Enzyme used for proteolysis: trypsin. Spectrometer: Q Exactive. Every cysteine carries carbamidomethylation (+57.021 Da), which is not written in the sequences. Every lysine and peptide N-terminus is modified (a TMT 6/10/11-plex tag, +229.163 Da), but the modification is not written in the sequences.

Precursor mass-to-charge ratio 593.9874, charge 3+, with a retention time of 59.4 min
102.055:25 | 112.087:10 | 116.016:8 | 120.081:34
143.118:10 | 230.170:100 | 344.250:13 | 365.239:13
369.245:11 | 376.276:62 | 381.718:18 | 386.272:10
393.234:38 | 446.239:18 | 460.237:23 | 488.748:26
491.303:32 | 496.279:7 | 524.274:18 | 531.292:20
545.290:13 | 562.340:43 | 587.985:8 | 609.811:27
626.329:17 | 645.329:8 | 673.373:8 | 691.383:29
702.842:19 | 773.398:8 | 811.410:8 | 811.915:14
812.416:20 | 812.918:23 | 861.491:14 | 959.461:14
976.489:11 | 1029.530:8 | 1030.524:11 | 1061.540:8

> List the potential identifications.
RPCFEGLEADK (0.99)

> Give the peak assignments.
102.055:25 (E immonium) | 112.087:10 (R-NH3 immonium) | 116.016:8 (unknown) | 120.081:34 (F immonium)
143.118:10 (unknown) | 230.170:100 (cleaved tag) | 344.250:13 (unknown) | 365.239:13 (unknown)
369.245:11 (unknown) | 376.276:62 (y1) | 381.718:18 (unknown) | 386.272:10 (b1)
393.234:38 (unknown) | 446.239:18 (unknown) | 460.237:23 (b5^2+) | 488.748:26 (b6^2+)
491.303:32 (y2) | 496.279:7 (unknown) | 524.274:18 (unknown) | 531.292:20 (unknown)
545.290:13 (b7^2+) | 562.340:43 (y3) | 587.985:8 (precursor-H2O^3+) | 609.811:27 (b8^2+)
626.329:17 (b3-NH3) | 645.329:8 (b9^2+) | 673.373:8 (y4-H2O) | 691.383:29 (y4)
702.842:19 (b10^2+) | 773.398:8 (b4-NH3) | 811.410:8 (unknown) | 811.915:14 (unknown)
812.416:20 (unknown) | 812.918:23 (unknown) | 861.491:14 (y6) | 959.461:14 (b6-NH3)
976.489:11 (b6) | 1029.530:8 (unknown) | 1030.524:11 (unknown) | 1061.540:8 (unknown)

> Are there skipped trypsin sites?
The peptide contains none.